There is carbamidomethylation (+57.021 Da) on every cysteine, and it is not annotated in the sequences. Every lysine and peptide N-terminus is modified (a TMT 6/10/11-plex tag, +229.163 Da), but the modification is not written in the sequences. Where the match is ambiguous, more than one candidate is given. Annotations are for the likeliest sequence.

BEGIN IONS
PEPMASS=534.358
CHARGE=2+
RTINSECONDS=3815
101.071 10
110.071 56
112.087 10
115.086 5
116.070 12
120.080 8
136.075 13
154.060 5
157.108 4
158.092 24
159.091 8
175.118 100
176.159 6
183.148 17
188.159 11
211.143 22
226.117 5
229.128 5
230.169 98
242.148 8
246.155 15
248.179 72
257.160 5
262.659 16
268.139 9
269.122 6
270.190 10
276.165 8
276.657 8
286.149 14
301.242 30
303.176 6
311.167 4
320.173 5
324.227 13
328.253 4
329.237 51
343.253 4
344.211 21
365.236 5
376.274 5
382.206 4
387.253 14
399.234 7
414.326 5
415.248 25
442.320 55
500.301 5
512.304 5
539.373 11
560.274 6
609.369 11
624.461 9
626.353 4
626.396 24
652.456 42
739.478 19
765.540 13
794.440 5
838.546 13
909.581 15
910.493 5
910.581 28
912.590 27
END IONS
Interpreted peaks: 175.118 (y1 +R), 303.176 (y2 +Q), 626.396 (y5 +PII), 739.478 (y6 +L), 329.237 (b1 +V), 442.320 (b2 +L), 539.373 (b3 +P), 652.456 (b4 +I), 765.540 (b5 +I), 157.108 (y1-H2O), 158.092 (y1-NH3), 286.149 (y2-NH3), 399.234 (y3-NH3), 609.369 (y5-NH3), 301.242 (a1), 414.326 (a2), 624.461 (a4), 324.227 (int(LPI)), 101.071 (imm(Q)), 112.087 (imm(R-NH3)), 230.169 (whole tag)
Call: VLPIIQR, probability 98%
Modified residues: only the fixed ones
Formula: C47[13C]4H91N12[15N]O11
Intensity explained: 51%
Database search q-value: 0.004
Protein: Histone-lysine N-methyltransferase SETD2 (Setd2, E9Q5F9)

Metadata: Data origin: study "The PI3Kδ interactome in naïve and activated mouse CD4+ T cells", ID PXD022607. Source organism: Mus musculus. The sample: material: CD4+ T cell blasts; extract: streptavidin affinity purification; mixed: p110δ-AviTag vs control pull-down, unstimulated vs TCR-stimulated. Digestion of the proteins employed trypsin. MS2 spectra: HCD, acquired on Q Exactive Plus.